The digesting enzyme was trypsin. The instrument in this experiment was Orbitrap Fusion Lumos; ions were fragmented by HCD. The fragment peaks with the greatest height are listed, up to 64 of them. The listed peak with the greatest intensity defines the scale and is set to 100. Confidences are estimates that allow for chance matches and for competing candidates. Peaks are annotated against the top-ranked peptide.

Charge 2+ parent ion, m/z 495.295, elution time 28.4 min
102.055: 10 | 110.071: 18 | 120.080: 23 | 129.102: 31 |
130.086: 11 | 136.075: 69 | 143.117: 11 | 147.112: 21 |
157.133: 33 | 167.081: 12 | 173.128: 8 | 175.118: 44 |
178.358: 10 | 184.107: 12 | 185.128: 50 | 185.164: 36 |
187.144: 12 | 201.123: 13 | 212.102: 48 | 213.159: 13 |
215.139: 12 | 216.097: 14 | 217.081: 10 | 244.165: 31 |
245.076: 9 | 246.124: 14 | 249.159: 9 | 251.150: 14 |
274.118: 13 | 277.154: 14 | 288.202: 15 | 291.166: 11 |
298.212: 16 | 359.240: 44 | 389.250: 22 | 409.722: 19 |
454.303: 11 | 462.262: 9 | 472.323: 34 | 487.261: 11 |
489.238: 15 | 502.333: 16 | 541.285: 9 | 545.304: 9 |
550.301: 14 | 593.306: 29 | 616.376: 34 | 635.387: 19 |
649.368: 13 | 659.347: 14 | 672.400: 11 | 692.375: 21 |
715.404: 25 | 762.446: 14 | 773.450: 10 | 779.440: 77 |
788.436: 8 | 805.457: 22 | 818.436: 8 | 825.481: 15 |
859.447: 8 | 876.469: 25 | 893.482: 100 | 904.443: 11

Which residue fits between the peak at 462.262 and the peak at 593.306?
A difference of 131.044 is observed; it matches methionine (M), residue mass 131.040.

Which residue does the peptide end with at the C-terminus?
K = lysine.

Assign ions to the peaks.
147.112 → y1+
291.166 → y3+
462.262 → y4+
593.306 → y5+
692.375 → y6+
805.457 → y7+
185.128 → b2+
298.212 → b3+
129.102 → y1-H2O+
130.086 → y1-NH3+
788.436 → y7-NH3+
157.133 → a2+

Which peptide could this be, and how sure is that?
LALVMK[Carbamyl]SGK
Chance of being right: 90%

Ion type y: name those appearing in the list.
y1, y3, y4, y5, y6 and y7.

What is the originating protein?
Large ribosomal subunit protein eL30z (RPL30A, Q9C8F7), residues 18 to 26 (other genes whose proteins hold it: 6).

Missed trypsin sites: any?
No missed sites.